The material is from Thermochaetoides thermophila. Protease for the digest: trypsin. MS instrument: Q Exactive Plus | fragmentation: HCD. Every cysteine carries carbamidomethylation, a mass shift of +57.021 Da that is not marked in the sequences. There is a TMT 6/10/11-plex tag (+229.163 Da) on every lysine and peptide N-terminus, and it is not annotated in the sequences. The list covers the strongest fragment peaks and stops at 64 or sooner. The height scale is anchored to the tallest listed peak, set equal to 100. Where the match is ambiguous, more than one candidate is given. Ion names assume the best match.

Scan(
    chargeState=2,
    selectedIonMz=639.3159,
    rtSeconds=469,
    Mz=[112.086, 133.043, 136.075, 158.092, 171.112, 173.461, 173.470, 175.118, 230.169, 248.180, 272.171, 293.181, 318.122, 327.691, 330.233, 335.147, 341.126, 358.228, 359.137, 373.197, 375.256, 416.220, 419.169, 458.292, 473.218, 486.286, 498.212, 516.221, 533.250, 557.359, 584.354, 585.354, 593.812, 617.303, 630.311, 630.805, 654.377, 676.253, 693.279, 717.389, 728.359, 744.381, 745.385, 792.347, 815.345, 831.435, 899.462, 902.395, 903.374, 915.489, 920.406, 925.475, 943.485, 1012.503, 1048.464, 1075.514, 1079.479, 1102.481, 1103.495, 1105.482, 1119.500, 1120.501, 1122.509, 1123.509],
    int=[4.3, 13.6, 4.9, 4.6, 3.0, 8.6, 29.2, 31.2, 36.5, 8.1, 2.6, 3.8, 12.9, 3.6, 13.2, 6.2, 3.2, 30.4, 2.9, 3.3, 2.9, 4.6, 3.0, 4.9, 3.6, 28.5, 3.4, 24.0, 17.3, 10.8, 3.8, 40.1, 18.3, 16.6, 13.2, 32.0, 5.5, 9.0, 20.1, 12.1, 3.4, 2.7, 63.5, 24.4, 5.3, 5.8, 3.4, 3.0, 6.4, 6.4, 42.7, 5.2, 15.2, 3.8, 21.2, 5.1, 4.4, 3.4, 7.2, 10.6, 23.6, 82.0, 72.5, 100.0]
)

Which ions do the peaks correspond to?
175.118,y1
335.147,y2
533.250,y4
693.279,y5
792.347,y6
920.406,y7
358.228,b1
486.286,b2
585.354,b3
745.385,b4
943.485,b6
158.092,y1-NH3
318.122,y2-NH3
419.169,y3-NH3
516.221,y4-NH3
676.253,y5-NH3
902.395,y7-H2O
903.374,y7-NH3
728.359,b4-NH3
925.475,b6-H2O
330.233,a1
458.292,a2
557.359,a3
717.389,a4
915.489,a6
630.311,p-H2O++
630.805,p-NH3++
341.126,internal CPT-H2O
359.137,internal CPT
112.086,imm. R-NH3
133.043,imm. C(cam)
230.169,whole tag

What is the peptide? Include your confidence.
QQVCPTCR
Chance of being right: 99%

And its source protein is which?
RING-type E3 ubiquitin transferase (CTHT_0068020, G0SGY6, Chaetomium thermophilum), residues 386 to 393.